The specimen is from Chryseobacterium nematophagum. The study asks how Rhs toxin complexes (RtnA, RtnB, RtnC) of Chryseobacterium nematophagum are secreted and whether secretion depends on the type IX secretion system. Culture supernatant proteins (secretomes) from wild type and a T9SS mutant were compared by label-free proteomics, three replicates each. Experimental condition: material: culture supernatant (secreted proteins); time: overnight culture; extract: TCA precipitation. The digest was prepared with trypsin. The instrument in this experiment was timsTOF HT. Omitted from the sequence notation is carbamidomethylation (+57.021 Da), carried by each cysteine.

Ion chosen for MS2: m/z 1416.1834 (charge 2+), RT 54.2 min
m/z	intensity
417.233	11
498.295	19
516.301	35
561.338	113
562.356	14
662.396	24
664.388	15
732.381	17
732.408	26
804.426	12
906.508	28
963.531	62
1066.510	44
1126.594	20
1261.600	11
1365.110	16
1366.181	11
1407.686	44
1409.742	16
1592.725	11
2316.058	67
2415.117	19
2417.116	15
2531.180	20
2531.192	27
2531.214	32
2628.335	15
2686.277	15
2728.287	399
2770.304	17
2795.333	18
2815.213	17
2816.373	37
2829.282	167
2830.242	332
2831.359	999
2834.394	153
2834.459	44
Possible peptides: {"TTTIVSFSNDPDANQNYGPFTPGFIK": "high"}
Calculated mass: 2830.3450 Da; Precursor error: +2.6 ppm; Share of listed intensity explained: 51%; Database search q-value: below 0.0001; Protein's organism: Chryseobacterium nematophagum; Measured neutral mass: 2830.352 Da; Stretches of unproven order: T1-I4, S6-D10, P11-N16, P19-F20, P22-K26
Peak identities: y5 = 561.338; y6 +T = 662.396; y8 +PF = 906.508; y9 +G = 963.531; y10 +Y = 1126.594; y21 = 2316.058; y22 +V = 2415.117; b4 = 417.233; b5 +V = 516.301; b10 = 1066.510; b5-H2O = 498.295; b7-H2O = 732.381; prec-NH3++ = 1407.686; prec = 2831.359